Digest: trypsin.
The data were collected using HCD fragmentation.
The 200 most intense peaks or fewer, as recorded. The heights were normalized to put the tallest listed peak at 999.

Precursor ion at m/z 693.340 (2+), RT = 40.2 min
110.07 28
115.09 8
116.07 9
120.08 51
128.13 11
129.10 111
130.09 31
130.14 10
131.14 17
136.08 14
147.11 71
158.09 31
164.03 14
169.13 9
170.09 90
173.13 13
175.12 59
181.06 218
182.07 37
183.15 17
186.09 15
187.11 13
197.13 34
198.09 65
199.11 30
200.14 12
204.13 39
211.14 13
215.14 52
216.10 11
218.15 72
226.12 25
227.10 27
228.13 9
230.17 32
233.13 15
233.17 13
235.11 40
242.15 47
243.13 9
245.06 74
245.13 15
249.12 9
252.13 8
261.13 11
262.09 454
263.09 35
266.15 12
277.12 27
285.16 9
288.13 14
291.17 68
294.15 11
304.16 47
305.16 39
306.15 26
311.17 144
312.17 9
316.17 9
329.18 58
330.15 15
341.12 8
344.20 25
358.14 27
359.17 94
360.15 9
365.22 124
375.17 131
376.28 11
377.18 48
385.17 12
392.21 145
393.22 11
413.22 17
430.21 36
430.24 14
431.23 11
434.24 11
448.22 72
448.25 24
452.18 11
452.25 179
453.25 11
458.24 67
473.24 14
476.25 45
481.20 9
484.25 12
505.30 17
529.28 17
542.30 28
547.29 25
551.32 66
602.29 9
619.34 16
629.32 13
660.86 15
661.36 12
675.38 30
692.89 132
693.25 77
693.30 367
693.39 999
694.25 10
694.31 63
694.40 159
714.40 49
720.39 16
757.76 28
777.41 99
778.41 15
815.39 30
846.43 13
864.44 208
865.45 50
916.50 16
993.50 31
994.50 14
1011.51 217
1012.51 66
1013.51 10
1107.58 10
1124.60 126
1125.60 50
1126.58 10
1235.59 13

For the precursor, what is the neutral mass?
The neutral mass is 1384.665 Da, from (m/z − 1.00728) × 2.

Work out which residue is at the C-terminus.
K, that is, lysine.

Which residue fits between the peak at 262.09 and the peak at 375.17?
The gap equals 113.08 and corresponds to leucine or isoleucine (L/I), which has a residue mass of 113.08.

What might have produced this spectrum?
NM(+15.99)LFSGTNITSGK
Estimated confidence: almost certain
Close rivals: n/a

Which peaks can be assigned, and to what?
262.09  b2
1011.51  y10
864.44  y9
392.21  y4
311.17  b3-CH4SO
375.17  b3
1124.60  y11
129.10  y1-H2O
777.41  y8
245.06  b2-NH3
147.11  y1
291.17  y3
458.24  b4-CH4SO
1012.51  y10 13C
198.09  b2-CH4SO
329.18  internal TNI
120.08  Imm-F
865.45  y9 13C
1125.60  y11 13C
204.13  y2
263.09  b2 13C
993.50  y10-H2O
130.09  y1-NH3
358.14  b3-NH3
505.30  y5
619.34  y6
720.39  y7
778.41  y8 13C
994.50  y10-H2O 13C
846.43  y9-H2O
187.11  y2-NH3
393.22  y4 13C
1107.58  y11-NH3
1013.51  y10 13C2
360.15  internal SGTN
602.29  b6-CH4SO
312.17  b3-CH4SO 13C

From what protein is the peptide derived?
Sarcoplasmic/endoplasmic reticulum calcium ATPase 3 (ATP2A3, Q93084, Homo sapiens), residues 206 to 218.

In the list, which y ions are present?
y1, y2, y3, y4, y5, y6, y7, y8, y9, y10 and y11.